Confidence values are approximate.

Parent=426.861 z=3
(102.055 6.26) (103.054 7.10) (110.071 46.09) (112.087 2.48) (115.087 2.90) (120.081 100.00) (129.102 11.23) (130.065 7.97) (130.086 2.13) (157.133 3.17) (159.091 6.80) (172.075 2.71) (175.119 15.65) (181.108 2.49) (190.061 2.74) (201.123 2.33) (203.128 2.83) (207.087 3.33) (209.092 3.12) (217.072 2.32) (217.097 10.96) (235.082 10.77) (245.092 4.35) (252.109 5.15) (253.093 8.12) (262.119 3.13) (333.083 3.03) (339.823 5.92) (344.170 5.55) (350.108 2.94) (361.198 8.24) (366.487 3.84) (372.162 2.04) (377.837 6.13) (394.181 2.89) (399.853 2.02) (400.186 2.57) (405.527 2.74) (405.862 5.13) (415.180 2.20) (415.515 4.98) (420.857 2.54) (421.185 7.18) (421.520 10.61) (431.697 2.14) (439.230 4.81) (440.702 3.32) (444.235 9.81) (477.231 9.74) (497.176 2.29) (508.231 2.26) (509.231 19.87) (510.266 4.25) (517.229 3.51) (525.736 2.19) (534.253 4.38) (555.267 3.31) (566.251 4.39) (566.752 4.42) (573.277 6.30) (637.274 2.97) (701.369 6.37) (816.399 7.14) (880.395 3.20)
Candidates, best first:
1. FNHDKEM[Oxidation]WR 0.99
Modifications: oxidation on M7; Theoretical neutral mass: 1277.5611 Da; Matched intensity: 72%; Cleavages seen: 7 of 8; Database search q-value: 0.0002; Precursor neutral mass: 1277.561 Da
Explained peaks: 102.055 is Imm-E | 110.071 is Imm-H | 112.087 is Imm-R-NH3 | 120.081 is Imm-F | 159.091 is Imm-W | 175.119 is y1 | 245.092 is b2-NH3 | 252.109 is NH internal | 253.093 is HD internal | 262.119 is b2 | 339.823 is y7+++ | 344.170 is y2-NH3 | 361.198 is y2 | 377.837 is y8+++ | 405.527 is precursor-CH4SO+++ | 420.857 is precursor-H2O+++ | 421.185 is precursor-NH3+++ | 421.520 is precursor-NH3+++ 13C | 431.697 is y6-H2O++ | 440.702 is y6++ | 444.235 is y3-CH4SO | 477.231 is y7-CH4SO++ | 497.176 is b4-NH3 | 508.231 is y3 | 509.231 is y7++ | 534.253 is y8-CH4SO++ | 566.251 is y8++ | 566.752 is y8++ 13C | 573.277 is y4-CH4SO | 637.274 is y4 | 701.369 is y5-CH4SO | 816.399 is y6-CH4SO | 880.395 is y6

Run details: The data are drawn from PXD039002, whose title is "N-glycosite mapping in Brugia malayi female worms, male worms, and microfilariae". This sample is of Brugia malayi origin. The sample: material: whole worms; time: adult male; treatment: PNGase F deglycosylation in 18O water; extract: total tryptic peptides (no enrichment). The proteins were cleaved with trypsin. The instrument used was Q Exactive.